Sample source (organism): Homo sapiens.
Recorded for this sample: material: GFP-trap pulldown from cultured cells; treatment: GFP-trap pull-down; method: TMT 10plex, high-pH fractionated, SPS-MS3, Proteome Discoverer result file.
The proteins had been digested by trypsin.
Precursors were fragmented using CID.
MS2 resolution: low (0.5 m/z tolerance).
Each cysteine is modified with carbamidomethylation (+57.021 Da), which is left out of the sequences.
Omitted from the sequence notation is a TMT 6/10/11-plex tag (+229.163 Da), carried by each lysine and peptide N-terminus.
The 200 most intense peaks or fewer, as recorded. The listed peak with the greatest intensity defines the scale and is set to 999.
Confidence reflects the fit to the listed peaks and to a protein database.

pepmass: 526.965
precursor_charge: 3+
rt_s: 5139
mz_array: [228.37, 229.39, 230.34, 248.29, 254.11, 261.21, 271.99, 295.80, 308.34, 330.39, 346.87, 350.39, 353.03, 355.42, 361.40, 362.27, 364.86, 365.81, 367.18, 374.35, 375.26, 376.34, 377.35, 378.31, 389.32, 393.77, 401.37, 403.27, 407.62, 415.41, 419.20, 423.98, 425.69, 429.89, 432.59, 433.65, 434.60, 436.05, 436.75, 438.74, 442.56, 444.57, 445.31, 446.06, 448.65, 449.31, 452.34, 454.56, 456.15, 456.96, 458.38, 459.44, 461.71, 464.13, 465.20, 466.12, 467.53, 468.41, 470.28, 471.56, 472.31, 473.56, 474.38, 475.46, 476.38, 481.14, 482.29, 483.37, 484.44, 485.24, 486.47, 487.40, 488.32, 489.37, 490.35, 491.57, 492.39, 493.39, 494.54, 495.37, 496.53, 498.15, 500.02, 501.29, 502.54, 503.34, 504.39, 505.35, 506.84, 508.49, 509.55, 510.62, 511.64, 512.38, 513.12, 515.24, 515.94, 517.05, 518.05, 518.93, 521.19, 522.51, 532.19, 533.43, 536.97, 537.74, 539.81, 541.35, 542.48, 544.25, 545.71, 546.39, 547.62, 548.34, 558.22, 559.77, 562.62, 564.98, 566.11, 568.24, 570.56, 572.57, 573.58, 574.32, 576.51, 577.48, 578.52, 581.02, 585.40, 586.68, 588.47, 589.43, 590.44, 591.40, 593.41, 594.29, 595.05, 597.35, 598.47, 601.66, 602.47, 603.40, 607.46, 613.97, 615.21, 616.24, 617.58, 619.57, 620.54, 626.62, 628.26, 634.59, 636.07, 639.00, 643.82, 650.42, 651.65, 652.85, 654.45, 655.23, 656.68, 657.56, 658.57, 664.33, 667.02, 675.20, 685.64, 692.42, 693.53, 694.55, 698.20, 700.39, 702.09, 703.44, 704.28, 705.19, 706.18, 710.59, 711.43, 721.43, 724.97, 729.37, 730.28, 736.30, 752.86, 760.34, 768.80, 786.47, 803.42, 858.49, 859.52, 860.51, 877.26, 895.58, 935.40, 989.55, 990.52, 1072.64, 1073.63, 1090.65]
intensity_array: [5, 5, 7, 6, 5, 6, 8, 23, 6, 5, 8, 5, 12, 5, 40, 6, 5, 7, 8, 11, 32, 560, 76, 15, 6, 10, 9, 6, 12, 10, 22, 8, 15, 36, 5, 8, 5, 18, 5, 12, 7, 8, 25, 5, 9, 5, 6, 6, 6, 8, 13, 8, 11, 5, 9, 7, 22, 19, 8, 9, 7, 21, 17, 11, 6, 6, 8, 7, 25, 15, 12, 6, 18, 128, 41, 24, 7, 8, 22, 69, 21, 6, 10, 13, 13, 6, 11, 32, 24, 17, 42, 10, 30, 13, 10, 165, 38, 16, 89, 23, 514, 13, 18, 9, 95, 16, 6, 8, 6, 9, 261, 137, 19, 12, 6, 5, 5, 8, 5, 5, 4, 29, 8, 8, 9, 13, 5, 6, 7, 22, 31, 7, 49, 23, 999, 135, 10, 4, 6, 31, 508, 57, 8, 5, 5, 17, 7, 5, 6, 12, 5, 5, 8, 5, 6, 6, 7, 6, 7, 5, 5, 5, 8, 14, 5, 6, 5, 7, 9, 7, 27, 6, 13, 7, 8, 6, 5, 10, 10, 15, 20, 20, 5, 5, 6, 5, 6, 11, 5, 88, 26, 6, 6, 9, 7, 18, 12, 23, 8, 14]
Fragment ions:
  376.34 y1
  489.37 y2
  590.44 y3
  295.80 y3++
  361.40 y4++
  858.49 b5
  429.89 b5++
  495.37 b6++
  545.71 b7++
  602.47 b8++
  1072.64 b7-H2O
  536.97 b7-H2O++
  593.41 b8-H2O++
  588.47 a3
  521.19 precursor-H2O+++
  377.35 y1 M+1
  490.35 y2 M+1
  591.40 y3 M+1
  859.52 b5 M+1
  1073.63 b7-H2O M+1
Rank 1: EQELEMTIK
Posterior probability: 99%
Next best: -
Mods: only the fixed ones; Elemental formula: C63[13C]8H121N13[15N]2O22S; Explained intensity: 60%; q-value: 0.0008; Protein match: Golgin subfamily A member 4 (GOLGA4, Q13439); Protein positions: 2009-2017; Residues the ladder does not order: E1-E5